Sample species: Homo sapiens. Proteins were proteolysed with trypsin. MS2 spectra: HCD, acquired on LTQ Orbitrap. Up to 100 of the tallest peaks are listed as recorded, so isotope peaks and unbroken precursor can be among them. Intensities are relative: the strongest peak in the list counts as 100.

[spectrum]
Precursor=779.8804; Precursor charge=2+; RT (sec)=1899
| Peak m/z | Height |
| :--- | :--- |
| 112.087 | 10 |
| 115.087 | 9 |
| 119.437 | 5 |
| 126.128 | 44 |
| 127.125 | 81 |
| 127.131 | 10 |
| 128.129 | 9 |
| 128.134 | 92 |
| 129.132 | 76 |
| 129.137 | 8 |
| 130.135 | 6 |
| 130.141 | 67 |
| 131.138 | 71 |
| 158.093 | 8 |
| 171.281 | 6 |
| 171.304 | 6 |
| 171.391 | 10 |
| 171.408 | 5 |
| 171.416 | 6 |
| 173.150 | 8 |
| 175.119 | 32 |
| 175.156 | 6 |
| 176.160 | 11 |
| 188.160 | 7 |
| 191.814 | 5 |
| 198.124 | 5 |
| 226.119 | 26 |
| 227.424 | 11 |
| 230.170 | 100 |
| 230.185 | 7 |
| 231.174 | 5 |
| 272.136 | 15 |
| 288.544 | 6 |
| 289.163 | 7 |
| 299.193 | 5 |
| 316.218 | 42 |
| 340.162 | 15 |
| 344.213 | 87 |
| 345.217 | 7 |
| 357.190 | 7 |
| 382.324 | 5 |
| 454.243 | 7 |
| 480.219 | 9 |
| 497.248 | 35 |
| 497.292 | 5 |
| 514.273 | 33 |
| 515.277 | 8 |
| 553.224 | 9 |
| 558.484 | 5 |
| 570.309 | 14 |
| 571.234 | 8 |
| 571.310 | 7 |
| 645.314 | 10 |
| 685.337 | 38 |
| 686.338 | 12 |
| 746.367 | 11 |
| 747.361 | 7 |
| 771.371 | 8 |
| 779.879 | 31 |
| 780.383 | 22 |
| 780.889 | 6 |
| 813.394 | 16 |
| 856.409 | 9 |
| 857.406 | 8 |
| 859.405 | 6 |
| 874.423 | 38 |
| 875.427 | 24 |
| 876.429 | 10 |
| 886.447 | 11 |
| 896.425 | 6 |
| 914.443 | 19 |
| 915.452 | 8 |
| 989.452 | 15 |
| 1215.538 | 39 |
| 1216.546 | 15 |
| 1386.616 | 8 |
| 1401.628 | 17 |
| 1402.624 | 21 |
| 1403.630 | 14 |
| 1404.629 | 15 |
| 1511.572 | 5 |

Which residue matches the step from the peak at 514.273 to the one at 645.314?
A difference of 131.041 is observed; it matches methionine (M), residue mass 131.040.

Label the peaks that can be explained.
175.12 [y1 +R], 289.16 [y2 +N], 514.27 [y4 +PQ], 645.31 [y5 +M], 746.37 [y6 +T], 874.42 [y7 +Q], 989.45 [y8 +D], 1215.54 [y10 +PE], 344.21 [b1 +(+229.16)-N], 570.31 [b3 +PE], 685.34 [b4 +D], 813.39 [b5 +Q], 914.44 [b6 +T], 158.09 [y1-17], 272.14 [y2-17], 497.25 [y4-17], 856.41 [y7-18], 896.43 [b6-18], 316.22 [a1], 886.45 [a6], 771.37 [precursor-17^2], 779.88 [precursor^2], 198.12 [internal PQ-28], 226.12 [internal PQ], 340.16 [internal PQN], 571.23 [internal PEDQT], 112.09 [imm R-17], 230.17 [tag ion], 126.13 [tag reporter], 127.13 [tag reporter], 127.13 [tag reporter], 128.13 [tag reporter], 128.13 [tag reporter], 129.13 [tag reporter], 129.14 [tag reporter], 130.14 [tag reporter], 130.14 [tag reporter], 131.14 [tag reporter], 231.17 [tag ion M+1], 345.22 [b1 M+1], 515.28 [y4 M+1], 571.31 [b3 M+1], 686.34 [b4 M+1], 780.38 [precursor^2 M+1], 780.89 [precursor^2 M+2], 857.41 [y7-18 M+1], 875.43 [y7 M+1], 876.43 [y7 M+2], 915.45 [b6 M+1], 1216.55 [y10 M+1]

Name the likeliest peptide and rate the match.
(+229.16)-NPEDQTMPQNR
Estimated probability: 0.99

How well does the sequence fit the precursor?
Theoretical m/z = 779.8777, thus error = +3.5 ppm.

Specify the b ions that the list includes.
b1, b3, b4, b5 and b6.

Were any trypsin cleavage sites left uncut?
It has none.